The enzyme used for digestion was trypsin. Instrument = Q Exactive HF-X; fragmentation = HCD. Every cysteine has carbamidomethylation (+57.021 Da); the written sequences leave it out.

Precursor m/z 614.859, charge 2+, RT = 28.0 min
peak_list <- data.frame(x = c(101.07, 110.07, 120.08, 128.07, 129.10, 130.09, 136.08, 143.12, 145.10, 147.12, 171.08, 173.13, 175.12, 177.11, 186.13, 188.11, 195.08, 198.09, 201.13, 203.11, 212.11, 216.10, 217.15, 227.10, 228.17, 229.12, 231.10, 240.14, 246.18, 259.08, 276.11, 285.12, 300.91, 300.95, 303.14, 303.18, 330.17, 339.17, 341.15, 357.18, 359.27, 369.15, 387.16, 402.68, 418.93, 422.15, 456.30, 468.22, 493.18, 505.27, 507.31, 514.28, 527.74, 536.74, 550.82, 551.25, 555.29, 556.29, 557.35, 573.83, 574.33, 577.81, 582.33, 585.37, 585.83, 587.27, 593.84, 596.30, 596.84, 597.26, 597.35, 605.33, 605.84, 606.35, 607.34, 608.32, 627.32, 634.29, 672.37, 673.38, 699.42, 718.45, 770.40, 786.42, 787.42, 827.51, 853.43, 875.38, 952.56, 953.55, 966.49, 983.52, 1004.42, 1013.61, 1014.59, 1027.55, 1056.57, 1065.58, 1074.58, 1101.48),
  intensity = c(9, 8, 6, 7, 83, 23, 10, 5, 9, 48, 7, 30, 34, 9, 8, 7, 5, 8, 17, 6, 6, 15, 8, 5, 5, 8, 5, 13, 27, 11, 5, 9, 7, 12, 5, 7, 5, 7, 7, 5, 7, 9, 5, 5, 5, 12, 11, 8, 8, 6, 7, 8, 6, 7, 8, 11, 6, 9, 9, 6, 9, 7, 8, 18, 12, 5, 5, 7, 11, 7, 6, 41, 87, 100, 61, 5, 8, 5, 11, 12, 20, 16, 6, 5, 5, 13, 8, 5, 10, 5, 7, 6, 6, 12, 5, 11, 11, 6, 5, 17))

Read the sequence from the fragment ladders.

For precursor m/z 614.859 and charge 2+: neutral mass 1227.703 Da.

y series (read from the C-terminus; start 19.018, water plus a proton):
y1 147.12: +128.10 = K
y2 246.18: +99.06 = V
y3 359.27: +113.09 = L/I
y5 585.37: +226.10 = a mass that would fit E + P
y6 699.42: +114.05 = N
y7 827.51: +128.09 = K
y9 1013.61: +186.10 = a mass that would fit S + V
Going from the last y ion to the whole peptide (MH+): 215.10 = a mass that would fit N + T, or Q + S

b ladder (N-terminus first), start = proton (1.007):
b2 216.10: +215.09 = a mass that would fit N + T, or Q + S
b3 303.14: +87.04 = S
b 983.52: +680.38 = a gap (residues unknown)
Delta mass, final b ion to full peptide (MH+ minus water): 227.18 = a mass that would fit K + V

Between the cleavages of b 303.14 and y 827.51, by the precursor mass: 99.07 = V

Partial sequence: <215.09>SVKN<226.10>LVK. L stands for leucine or isoleucine, which have the same mass.

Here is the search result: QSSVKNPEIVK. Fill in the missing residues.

QS accounts for the 215.09 gap (calc. 215.091).
PE accounts for the 226.10 gap (calc. 226.095).
The peptide's calculated mass is 1227.682 Da.

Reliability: firm, 99%
Fragment annotation: 147.12 (y1), 246.18 (y2), 359.27 (y3), 585.37 (y5), 699.42 (y6), 827.51 (y7), 1013.61 (y9), 507.31 (y9++), 550.82 (y10++), 216.10 (b2), 303.14 (b3), 983.52 (b9), 129.10 (y1-H2O), 130.09 (y1-NH3), 228.17 (y2-H2O), 198.09 (b2-H2O), 285.12 (b3-H2O), 627.32 (b6-NH3), 853.43 (b8-NH3), 966.49 (b9-NH3), 1065.58 (b10-NH3), 101.07 (a1), 188.11 (a2), 605.84 (parent-H2O++), 606.35 (parent-NH3++), 341.15 (internal-NPE)